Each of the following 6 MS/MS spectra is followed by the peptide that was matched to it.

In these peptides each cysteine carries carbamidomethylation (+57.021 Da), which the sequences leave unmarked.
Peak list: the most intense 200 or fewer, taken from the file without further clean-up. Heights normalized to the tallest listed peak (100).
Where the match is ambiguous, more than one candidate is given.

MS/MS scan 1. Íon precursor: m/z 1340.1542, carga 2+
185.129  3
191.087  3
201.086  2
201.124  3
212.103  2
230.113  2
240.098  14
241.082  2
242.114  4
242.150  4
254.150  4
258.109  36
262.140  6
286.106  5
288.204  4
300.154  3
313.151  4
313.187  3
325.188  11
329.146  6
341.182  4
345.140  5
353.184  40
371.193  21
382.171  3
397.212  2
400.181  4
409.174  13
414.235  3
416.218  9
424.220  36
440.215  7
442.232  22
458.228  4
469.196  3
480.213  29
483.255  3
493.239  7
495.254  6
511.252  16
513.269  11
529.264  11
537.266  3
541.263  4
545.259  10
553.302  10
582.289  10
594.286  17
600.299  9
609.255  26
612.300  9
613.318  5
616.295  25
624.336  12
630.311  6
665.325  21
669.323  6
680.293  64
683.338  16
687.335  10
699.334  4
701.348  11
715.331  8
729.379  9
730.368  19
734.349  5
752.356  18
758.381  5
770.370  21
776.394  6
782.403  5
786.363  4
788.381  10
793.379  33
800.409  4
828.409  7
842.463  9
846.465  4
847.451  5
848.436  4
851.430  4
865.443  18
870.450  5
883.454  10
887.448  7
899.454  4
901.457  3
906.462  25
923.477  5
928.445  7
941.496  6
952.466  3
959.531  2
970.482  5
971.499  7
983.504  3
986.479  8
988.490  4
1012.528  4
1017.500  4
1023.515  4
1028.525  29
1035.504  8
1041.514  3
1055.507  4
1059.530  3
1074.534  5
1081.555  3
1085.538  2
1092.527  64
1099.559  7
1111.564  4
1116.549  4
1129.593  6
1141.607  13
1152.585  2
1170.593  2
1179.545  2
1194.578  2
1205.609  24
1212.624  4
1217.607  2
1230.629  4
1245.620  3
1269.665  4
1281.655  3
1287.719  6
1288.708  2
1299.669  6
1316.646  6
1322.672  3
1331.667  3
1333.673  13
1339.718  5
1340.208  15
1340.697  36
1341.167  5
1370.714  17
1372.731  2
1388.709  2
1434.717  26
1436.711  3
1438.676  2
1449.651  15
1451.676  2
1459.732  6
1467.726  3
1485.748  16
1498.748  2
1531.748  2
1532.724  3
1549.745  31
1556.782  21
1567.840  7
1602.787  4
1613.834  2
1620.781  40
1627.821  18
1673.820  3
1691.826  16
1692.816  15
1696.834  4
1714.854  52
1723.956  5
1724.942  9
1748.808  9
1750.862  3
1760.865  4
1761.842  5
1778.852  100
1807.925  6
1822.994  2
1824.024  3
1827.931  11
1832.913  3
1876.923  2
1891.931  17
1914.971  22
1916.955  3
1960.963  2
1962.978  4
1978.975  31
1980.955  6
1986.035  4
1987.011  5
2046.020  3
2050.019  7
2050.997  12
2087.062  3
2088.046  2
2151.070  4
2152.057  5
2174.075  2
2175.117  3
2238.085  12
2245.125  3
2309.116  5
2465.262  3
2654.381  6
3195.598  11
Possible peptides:
1. EQIASTASISAADTQIGELIAEAM(ox)DK (prob. 0.99)
Observed mass: 2678.294 Da; Order taken from the database: E1-Q2, D25-K26
Annotated peaks: 185.13: internal IA; 201.09: internal AE; 201.12: internal SI; 230.11: a2+; 240.10: b2-H2O+; 241.08: b2-NH3+; 242.15: internal QI; 258.11: b2+; 262.14: y2+; 300.15: internal IGE; 313.19: internal QIA; 345.14: internal DTQ; 353.18: b3-H2O+; 371.19: b3+; 409.17: y3+; 414.24: a4+; 416.22: y4-CH4SO+; 424.22: b4-H2O+; 442.23: b4+; 458.23: internal DTQI; 480.21: y4+; 511.25: b5-H2O+; 529.26: b5+; 545.26: y5-CH4SO+; 609.26: y5+; 612.30: b6-H2O+; 616.30: y6-CH4SO+; 630.31: b6+; 680.29: y6+; 683.34: b7-H2O+; 701.35: b7+; 729.38: y7-CH4SO+; 770.37: b8-H2O+; 788.38: b8+; 793.38: y7+; 842.46: y8-CH4SO+; 883.45: b9-H2O+; 901.46: b9+; 906.46: y8+; 970.48: b10-H2O+; 988.49: b10+; 1017.50: y9-H2O+; 1028.53: y10-CH4SO+; 1035.50: y9+; 1041.51: b11-H2O+; 1059.53: b11+; 1092.53: y10+; 1141.61: y11-CH4SO+; 1205.61: y11+; 1269.67: y12-CH4SO+; 1316.65: y12-NH3+; 1333.67: y12+; 1370.71: y13-CH4SO+; 1434.72: y13+; 1485.75: y14-CH4SO+; 1532.72: y14-NH3+; 1549.75: y14+; 1556.78: y15-CH4SO+; 1620.78: y15+; 1627.82: y16-CH4SO+; 1673.82: y16-H2O+; 1691.83: y16+; 1692.82: y16+ 13C; 1714.85: y17-CH4SO+; 1778.85: y17+; 1827.93: y18-CH4SO+; 1891.93: y18+; 1914.97: y19-CH4SO+; 1960.96: y19-H2O+; 1978.98: y19+; 2050.02: y20+; 2087.06: y21-CH4SO+; 2151.07: y21+; 2152.06: y21+ 13C; 2174.08: y22-CH4SO+; 2238.09: y22+; 2245.13: y23-CH4SO+; 2309.12: y23+

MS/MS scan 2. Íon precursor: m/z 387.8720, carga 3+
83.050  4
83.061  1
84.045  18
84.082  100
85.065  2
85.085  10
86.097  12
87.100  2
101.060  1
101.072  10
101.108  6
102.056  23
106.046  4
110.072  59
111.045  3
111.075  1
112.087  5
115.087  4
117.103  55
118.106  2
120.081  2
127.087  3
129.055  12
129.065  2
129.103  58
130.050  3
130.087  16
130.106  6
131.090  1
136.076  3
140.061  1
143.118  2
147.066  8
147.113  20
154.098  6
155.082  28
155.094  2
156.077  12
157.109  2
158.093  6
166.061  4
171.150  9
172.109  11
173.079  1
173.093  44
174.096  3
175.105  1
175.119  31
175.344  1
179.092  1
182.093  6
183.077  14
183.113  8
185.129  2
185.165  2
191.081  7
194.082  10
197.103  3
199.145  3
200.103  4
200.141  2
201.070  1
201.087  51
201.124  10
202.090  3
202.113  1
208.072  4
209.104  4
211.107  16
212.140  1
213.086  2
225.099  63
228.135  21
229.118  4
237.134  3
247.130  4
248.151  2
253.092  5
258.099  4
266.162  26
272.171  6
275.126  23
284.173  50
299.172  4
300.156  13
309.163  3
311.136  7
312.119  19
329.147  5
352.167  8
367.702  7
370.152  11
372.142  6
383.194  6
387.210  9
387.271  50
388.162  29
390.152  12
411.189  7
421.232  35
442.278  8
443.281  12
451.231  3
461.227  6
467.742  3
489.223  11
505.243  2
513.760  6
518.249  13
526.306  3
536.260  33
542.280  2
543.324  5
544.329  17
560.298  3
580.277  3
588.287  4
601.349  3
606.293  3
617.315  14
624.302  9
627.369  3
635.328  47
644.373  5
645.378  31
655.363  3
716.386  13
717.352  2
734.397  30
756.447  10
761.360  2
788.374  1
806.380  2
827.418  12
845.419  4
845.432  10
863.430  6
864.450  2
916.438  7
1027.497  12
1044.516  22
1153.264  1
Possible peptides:
1. VQAEVVDHHK (prob. 0.99)
Observed mass: 1160.594 Da; Order taken from the database: V1-Q2
Annotated peaks: 84.05: immonium E-H2O; 84.08: immonium K-NH3; 85.09: immonium K-NH3 13C; 101.07: immonium Q; 101.11: immonium K; 102.06: immonium E; 110.07: immonium H; 111.08: immonium H 13C; 129.10: y1-H2O+; 130.09: y1-NH3+; 130.11: y1-H2O+ 13C; 131.09: y1-NH3+ 13C; 147.11: y1+; 200.14: a2+; 211.11: b2-NH3+; 228.14: b2+; 266.16: y2-H2O+; 284.17: y2+; 299.17: b3+; 300.16: internal AEV; 309.16: y5-H2O++; 311.14: internal QAE-H2O; 329.15: internal QAE; 367.70: y6++; 390.15: internal DHH; 411.19: b4-NH3+; 421.23: y3+; 451.23: internal VVDH; 467.74: y8++; 489.22: internal VDHH; 518.25: y4-H2O+; 536.26: y4+; 617.32: y5-H2O+; 635.33: y5+; 716.39: y6-H2O+; 734.40: y6+; 845.43: y7-H2O+; 1044.52: y9-H2O+

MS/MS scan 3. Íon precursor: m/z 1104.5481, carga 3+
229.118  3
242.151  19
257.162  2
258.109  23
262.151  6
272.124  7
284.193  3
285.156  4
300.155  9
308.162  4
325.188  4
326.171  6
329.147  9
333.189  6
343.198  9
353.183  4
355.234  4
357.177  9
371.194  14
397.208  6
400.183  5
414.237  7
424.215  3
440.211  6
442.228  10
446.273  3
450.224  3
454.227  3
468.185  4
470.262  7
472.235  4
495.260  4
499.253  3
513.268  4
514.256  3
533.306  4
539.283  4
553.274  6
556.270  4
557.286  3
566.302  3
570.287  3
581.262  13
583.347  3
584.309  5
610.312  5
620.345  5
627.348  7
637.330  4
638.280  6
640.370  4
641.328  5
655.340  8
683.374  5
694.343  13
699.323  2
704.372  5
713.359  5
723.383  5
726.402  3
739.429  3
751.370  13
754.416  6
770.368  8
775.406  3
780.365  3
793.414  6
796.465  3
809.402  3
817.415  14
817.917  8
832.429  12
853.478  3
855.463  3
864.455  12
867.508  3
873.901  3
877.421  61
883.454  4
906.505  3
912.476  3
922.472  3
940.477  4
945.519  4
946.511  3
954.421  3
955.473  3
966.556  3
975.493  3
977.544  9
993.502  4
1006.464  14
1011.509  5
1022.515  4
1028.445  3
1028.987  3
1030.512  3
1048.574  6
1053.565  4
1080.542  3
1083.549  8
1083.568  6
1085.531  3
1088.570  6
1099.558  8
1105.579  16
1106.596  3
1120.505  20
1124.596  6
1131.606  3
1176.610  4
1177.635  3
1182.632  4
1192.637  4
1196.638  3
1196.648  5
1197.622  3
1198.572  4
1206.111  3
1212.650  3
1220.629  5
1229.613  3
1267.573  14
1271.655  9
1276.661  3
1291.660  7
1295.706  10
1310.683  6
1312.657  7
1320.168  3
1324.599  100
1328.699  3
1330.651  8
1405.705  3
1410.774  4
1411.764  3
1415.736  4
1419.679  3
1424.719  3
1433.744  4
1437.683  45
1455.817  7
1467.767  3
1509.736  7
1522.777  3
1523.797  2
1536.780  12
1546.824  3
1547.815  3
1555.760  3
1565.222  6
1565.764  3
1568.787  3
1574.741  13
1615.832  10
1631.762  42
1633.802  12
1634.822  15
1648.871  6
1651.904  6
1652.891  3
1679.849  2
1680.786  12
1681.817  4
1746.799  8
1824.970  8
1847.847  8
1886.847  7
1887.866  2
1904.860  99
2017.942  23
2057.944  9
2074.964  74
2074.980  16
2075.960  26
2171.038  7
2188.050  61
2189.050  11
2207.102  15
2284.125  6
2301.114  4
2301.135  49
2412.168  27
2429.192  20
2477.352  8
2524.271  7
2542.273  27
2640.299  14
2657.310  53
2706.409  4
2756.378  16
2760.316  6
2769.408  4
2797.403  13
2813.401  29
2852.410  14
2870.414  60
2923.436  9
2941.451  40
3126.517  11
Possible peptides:
1. ALGEAGGVDLQLLGIGTDGHIGFNEPCSSLASR (prob. 0.98)
Observed mass: 3310.622 Da; Order taken from the database: A1-G3, C27-S28, S32-R33
Annotated peaks: 229.12: internal DL; 242.15: b3+; 258.11: internal GEA; 262.15: y2+; 272.12: internal GVD; 285.16: internal AGGV; 300.16: internal LGE; 329.15: internal GGVD; 333.19: y3+; 343.20: a4+; 353.18: b4-H2O+; 355.23: internal LQL; 357.18: internal DLQ; 371.19: b4+; 414.24: a5+; 442.23: b5+; 446.27: y4+; 470.26: internal DLQL; 499.25: b6+; 533.31: y5+; 556.27: b7+; 627.35: a8+; 637.33: b8-H2O+; 655.34: b8+; 770.37: b9+; 780.37: y7+; 855.46: a10+; 873.90: y16++; 877.42: y8+; 883.45: b10+; 993.50: b11-H2O+; 1006.46: y9+; 1011.51: b11+; 1028.99: y20-H2O++; 1085.53: y21-H2O++; 1106.60: b12-H2O+; 1120.51: y10+; 1124.60: b12+; 1267.57: y11+; 1324.60: y12+; 1419.68: y13-H2O+; 1437.68: y13+; 1555.76: y31-NH3++; 1574.74: y14+; 1631.76: y15+; 1746.80: y16+; 1847.85: y17+; 1886.85: y18-H2O+; 1887.87: y18-H2O+ 13C; 1904.86: y18+; 2017.94: y19+; 2057.94: y20-NH3+; 2074.96: y20+; 2075.96: y20+ 13C; 2171.04: y21-NH3+; 2188.05: y21+; 2189.05: y21+ 13C; 2284.13: y22-NH3+; 2301.14: y22+; 2412.17: y23-NH3+; 2429.19: y23+; 2524.27: y24-H2O+; 2542.27: y24+; 2640.30: y25-NH3+; 2657.31: y25+; 2756.38: y26+; 2813.40: y27+; 2852.41: y28-H2O+; 2870.41: y28+; 2923.44: y29-H2O+; 2941.45: y29+

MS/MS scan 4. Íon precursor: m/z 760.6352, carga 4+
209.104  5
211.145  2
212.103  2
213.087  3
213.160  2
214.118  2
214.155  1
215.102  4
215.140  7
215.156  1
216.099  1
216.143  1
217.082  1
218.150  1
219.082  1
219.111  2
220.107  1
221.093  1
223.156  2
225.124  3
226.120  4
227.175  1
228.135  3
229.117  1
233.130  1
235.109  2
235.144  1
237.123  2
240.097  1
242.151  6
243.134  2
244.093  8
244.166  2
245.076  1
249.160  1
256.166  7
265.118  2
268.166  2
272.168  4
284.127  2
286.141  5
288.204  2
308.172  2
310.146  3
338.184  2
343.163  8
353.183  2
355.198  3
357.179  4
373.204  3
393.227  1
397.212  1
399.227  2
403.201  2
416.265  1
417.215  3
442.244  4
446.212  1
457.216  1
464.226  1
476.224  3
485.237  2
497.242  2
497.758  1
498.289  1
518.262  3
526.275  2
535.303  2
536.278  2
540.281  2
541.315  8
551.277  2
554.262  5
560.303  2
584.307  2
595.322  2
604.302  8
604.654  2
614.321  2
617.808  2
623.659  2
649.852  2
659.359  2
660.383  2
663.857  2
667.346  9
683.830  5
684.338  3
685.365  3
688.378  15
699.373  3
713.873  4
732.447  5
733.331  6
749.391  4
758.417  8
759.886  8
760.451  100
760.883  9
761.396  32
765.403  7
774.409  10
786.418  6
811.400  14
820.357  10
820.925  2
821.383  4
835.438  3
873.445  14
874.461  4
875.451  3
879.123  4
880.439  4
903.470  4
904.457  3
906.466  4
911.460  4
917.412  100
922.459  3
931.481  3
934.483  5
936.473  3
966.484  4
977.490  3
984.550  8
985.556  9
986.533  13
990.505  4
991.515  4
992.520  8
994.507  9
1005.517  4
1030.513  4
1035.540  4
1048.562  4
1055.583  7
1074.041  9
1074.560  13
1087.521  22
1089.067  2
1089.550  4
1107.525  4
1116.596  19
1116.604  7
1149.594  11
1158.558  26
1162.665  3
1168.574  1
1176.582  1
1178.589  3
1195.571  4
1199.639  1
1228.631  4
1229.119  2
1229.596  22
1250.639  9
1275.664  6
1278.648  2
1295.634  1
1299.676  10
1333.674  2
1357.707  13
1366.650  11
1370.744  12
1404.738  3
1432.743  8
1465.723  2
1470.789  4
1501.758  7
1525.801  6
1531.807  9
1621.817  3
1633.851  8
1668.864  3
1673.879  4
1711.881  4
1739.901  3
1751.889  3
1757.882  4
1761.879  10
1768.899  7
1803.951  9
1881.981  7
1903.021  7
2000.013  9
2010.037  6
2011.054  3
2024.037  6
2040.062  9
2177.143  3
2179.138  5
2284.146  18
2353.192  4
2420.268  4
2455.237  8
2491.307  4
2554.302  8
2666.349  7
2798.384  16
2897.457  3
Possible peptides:
1. AAVDQVTAHFGALHGVVHAAGLPSEQWDR (prob. 0.99)
Observed mass: 3038.512 Da; Order taken from the database: T7-A8, G11-A12, L13-H14, G15-V16, E25-Q26, W27-R29
Annotated peaks: 209.10: internal AH; 211.15: internal LP; 214.16: a3+; 215.10: internal VD; 216.10: internal DQ-CO; 217.08: internal SE; 228.14: internal QV; 242.15: b3+; 244.09: internal DQ; 256.17: internal GVV; 268.17: internal GLP; 286.14: internal AVD; 308.17: internal LHG; 343.16: internal VDQ; 355.20: internal GLPS; 357.18: b4+; 393.23: internal HGVV; 476.22: y3+; 485.24: b5+; 584.31: b6+; 667.35: y19+++; 683.83: y12++; 684.34: y12++ 13C; 733.33: y5+; 811.40: y15++; 820.36: y6+; 875.45: b9-H2O+; 917.41: y7+; 936.47: y17++; 966.48: y27+++; 991.52: y19-H2O++; 1005.52: b21++; 1074.04: y20++; 1087.52: y9+; 1158.56: y10+; 1168.57: b12+; 1228.63: y23++; 1229.60: y11+; 1333.67: y25-NH3++; 1366.65: y12+; 1465.72: y13+; 1621.82: y15+; 1673.88: b17+; 1881.98: b19+; 2000.01: y19+; 2010.04: b21+; 2011.05: b21+ 13C; 2284.15: y21+; 2666.35: y25-NH3+; 2798.38: y26+; 2897.46: y27+

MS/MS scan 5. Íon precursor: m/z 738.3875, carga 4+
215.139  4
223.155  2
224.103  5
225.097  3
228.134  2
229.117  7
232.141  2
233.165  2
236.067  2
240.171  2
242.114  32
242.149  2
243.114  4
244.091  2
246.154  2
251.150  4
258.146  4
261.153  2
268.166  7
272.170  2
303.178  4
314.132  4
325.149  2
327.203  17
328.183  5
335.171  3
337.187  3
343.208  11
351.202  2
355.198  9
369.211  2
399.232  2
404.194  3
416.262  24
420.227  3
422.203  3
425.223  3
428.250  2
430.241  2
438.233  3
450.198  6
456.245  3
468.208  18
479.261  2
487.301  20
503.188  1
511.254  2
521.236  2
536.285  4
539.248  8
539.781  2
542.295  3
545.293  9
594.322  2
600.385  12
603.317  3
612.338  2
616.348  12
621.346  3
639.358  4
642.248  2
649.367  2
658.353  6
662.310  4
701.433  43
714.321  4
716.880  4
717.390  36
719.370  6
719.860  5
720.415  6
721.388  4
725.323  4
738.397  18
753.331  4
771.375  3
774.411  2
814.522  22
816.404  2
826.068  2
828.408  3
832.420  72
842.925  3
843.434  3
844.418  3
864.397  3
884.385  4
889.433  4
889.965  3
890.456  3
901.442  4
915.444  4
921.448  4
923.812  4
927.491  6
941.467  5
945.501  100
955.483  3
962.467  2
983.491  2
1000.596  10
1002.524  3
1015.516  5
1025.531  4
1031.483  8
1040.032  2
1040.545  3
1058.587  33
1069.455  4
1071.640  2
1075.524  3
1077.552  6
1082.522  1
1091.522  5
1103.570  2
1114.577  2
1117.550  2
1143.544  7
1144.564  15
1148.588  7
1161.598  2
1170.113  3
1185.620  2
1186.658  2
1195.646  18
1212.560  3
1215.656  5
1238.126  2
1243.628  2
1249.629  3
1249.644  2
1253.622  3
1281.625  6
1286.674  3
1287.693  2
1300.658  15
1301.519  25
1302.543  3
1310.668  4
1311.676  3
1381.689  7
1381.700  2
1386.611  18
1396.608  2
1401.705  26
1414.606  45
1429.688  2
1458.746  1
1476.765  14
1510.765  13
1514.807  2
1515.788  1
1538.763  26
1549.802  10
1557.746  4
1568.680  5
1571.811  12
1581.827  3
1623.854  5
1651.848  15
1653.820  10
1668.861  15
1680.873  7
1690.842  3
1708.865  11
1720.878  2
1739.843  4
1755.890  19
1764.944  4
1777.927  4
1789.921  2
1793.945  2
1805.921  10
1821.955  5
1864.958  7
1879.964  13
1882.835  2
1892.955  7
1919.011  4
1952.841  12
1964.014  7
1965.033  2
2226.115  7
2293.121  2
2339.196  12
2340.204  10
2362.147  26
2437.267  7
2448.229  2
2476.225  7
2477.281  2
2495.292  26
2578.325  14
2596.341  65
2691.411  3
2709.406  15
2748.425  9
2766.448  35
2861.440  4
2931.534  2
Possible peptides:
1. SPGLTGVLFDRPETVADHLLDTAELAGR (prob. 0.98)
Observed mass: 2949.521 Da; Order taken from the database: S1-P2, G6-V7, P12-E13, T14-V15, A23-E24, G27-R28
Annotated peaks: 215.14: internal LT; 223.16: internal HL-CO; 224.10: b3-H2O+; 229.12: internal LD; 232.14: y2+; 242.11: b3+; 242.15: internal LAG; 243.11: b3+ 13C; 251.15: internal HL; 258.15: internal TGV; 268.17: internal PGL; 303.18: y3+; 327.20: a4+; 337.19: b4-H2O+; 355.20: b4+; 369.21: internal PGLT; 399.23: y4-NH3+; 416.26: y4+; 428.25: a5+; 438.23: b5-H2O+; 456.25: b5+; 479.26: internal DHLL; 594.32: b7-H2O+; 603.32: y17+++; 612.34: b7+; 616.35: y6+; 717.39: y7+; 832.42: y8+; 927.49: y9-H2O+; 945.50: y9+; 1040.03: y19++; 1058.59: y10+; 1161.60: y21-NH3++; 1170.11: y21++; 1195.65: y11+; 1310.67: y12+; 1311.68: y12+ 13C; 1381.70: y13+; 1581.83: y15+; 1623.85: b16-NH3+; 1755.89: b17+; 1789.92: y17-H2O+; 1864.96: a18+; 1892.96: b18+; 1964.01: y18+; 1965.03: y18+ 13C; 2226.12: y20+; 2339.20: y21+; 2340.20: y21+ 13C; 2477.28: y23-H2O+; 2495.29: y23+; 2578.33: y24-H2O+; 2596.34: y24+; 2691.41: y25-H2O+; 2709.41: y25+; 2748.43: y26-H2O+; 2766.45: y26+

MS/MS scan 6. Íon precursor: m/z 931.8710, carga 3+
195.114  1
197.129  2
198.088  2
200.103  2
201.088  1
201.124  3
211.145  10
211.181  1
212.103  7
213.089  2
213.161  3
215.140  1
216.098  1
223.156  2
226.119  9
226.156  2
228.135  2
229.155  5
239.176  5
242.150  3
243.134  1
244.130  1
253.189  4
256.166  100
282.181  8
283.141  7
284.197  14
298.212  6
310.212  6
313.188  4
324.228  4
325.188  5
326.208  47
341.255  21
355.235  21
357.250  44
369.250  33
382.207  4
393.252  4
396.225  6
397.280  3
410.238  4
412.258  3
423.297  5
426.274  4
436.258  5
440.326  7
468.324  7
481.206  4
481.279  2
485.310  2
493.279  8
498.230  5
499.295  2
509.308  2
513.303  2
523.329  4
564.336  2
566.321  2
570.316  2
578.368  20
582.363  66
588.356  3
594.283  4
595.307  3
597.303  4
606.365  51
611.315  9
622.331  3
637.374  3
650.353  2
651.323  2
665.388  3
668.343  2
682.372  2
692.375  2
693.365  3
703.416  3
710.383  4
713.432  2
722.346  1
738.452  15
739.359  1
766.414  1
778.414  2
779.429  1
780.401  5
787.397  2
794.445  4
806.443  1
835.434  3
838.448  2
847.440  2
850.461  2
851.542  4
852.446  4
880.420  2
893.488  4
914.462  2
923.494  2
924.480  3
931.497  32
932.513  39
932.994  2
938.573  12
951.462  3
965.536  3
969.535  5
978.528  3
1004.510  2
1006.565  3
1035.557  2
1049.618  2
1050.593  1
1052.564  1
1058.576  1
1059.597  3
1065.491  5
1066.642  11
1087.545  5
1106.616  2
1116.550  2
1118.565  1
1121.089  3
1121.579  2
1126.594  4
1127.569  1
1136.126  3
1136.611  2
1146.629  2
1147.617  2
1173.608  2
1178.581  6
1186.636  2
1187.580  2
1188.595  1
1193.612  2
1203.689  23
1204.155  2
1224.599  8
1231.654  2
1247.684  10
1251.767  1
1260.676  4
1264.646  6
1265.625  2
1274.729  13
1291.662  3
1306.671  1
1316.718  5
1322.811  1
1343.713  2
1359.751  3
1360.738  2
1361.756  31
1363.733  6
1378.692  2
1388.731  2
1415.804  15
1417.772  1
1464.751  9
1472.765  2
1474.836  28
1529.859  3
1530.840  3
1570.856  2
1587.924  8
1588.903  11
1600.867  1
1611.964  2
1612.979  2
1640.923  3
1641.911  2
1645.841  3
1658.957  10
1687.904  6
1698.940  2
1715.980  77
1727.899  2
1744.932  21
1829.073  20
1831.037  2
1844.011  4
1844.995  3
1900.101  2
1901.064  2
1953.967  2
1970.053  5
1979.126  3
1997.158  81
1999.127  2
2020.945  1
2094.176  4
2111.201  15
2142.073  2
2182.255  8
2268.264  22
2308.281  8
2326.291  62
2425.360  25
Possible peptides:
1. ALALVGSANPAIGALLSAHQSIGVPQPLK (prob. 0.99)
Observed mass: 2792.591 Da; Order taken from the database: A1-A3, G6-S7, H19-Q20, G23-V24, P27-K29
Annotated peaks: 197.13: internal VP; 198.09: internal QS-H2O; 201.12: internal LS; 211.15: internal PL; 212.10: internal NP; 213.16: internal LV; 216.10: internal QS; 226.12: internal PQ; 242.15: internal AIG; 244.13: internal VGS; 256.17: b3+; 282.18: internal PAI; 283.14: internal ANP; 284.20: internal ALV; 298.21: internal LAL; 313.19: internal AIGA; 325.19: internal VPQ; 341.26: a4+; 355.24: internal IGAL; 357.25: y3+; 369.25: b4+; 382.21: internal GVPQ; 396.23: internal NPAI; 397.28: internal LALV; 410.24: internal PAIGA; 426.27: y8++; 436.26: internal PQPL; 440.33: a5+; 468.32: b5+; 485.31: y4+; 523.33: internal PAIGAL; 582.36: y5+; 738.45: y7+; 851.54: y8+; 938.57: y9+; 965.54: b11+; 1106.62: b24++; 1146.63: b25-NH3++; 1203.69: y11+; 1274.73: y12+; 1361.76: y13+; 1474.84: y14+; 1587.92: y15+; 1658.96: y16+; 1698.94: y17-NH3+; 1715.98: y17+; 1829.07: y18+; 1900.10: y19+; 1979.13: y20-H2O+; 1997.16: y20+; 2094.18: y21-NH3+; 2111.20: y21+; 2182.26: y22+; 2308.28: y24-H2O+; 2326.29: y24+; 2425.36: y25+

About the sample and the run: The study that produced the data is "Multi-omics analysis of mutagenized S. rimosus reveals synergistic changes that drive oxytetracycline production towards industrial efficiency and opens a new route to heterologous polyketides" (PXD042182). Source organism: Streptomyces rimosus subsp. rimosus. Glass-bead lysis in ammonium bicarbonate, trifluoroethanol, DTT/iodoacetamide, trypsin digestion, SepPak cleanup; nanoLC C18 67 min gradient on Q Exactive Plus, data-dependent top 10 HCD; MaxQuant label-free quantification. Proteolytic enzyme: trypsin. Note that fragments of known charge are reported as if singly charged.